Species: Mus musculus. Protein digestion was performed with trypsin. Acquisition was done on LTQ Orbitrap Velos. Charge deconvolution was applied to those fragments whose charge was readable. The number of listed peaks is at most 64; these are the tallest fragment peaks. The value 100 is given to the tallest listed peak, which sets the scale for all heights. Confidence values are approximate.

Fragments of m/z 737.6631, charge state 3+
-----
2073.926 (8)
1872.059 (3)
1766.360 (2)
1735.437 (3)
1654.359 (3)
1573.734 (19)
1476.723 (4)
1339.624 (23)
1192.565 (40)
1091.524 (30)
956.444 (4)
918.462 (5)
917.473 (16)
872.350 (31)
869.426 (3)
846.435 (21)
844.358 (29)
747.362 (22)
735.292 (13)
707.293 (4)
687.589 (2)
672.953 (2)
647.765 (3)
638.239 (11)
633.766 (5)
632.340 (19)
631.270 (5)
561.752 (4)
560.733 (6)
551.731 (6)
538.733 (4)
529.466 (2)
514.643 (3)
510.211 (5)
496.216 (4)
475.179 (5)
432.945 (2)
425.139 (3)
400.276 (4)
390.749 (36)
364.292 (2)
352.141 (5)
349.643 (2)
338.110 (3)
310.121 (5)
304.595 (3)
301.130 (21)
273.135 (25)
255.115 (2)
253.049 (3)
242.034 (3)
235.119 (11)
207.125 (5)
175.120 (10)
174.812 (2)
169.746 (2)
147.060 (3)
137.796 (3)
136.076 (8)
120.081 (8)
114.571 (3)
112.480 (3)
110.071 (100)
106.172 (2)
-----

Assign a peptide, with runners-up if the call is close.
HYC[Propionamide]YPHFTC[Propionamide]AVDTENIR 99%

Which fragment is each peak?
175.12 is y1; 632.34 is y5; 747.36 is y6; 846.44 is y7; 917.47 is y8; 1091.52 is y9; 1192.57 is y10; 1339.62 is y11; 1573.73 is y13; 2073.93 is y16; 301.13 is b2; 475.18 is b3; 638.24 is b4; 735.29 is b5; 872.35 is b6; 510.21 is b7^2+; 560.73 is b8^2+; 647.77 is b9^2+; 551.73 is b8-H2O^2+; 273.14 is a2; 844.36 is a6; 207.13 is int(PH-CO); 235.12 is int(PH); 110.07 is imm H; 120.08 is imm F; 136.08 is imm Y

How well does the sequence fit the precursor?
A theoretical m/z of 737.6631 puts the error at +0.1 ppm.

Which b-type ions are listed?
b2, b3, b4, b5, b6, b7, b8 and b9.

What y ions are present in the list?
y1, y5, y6, y7, y8, y9, y10, y11, y13 and y16.